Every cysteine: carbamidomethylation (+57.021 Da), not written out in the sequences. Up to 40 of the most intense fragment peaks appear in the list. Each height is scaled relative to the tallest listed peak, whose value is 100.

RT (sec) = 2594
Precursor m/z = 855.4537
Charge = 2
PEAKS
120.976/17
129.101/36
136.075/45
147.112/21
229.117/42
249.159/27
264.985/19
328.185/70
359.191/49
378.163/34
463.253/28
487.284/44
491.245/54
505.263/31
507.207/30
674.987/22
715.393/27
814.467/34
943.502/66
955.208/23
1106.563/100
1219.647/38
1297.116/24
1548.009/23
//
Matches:
- IDVYLYEVDIKPDK (0.99)
Monoisotopic mass: 1708.8924 Da
Mass error: +0.3 ppm
Intensity explained: 83%
From protein: Protein argonaute-3 (AGO3, Q9H9G7)
Order taken from the database: I1-D2, D9-I10, P12-D13
Identified fragments:
- y1-H2O, 129.101
- Imm-Y, 136.075
- y1, 147.112
- b2, 229.117
- b3, 328.185
- y3, 359.191
- DVY internal, 378.163
- y8-H2O^2, 463.253
- y4, 487.284
- b4, 491.245
- LYEV internal, 505.263
- YEVD internal, 507.207
- y6, 715.393
- y7, 814.467
- y8, 943.502
- y9, 1106.563
- y10, 1219.647

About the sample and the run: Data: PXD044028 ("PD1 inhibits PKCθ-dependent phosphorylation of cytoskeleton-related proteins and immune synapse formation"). Species of origin: Homo sapiens. Sample details: material: primary CD4 T cells; extract: anti-PKCθ immunoprecipitation. Proteolytic enzyme: trypsin.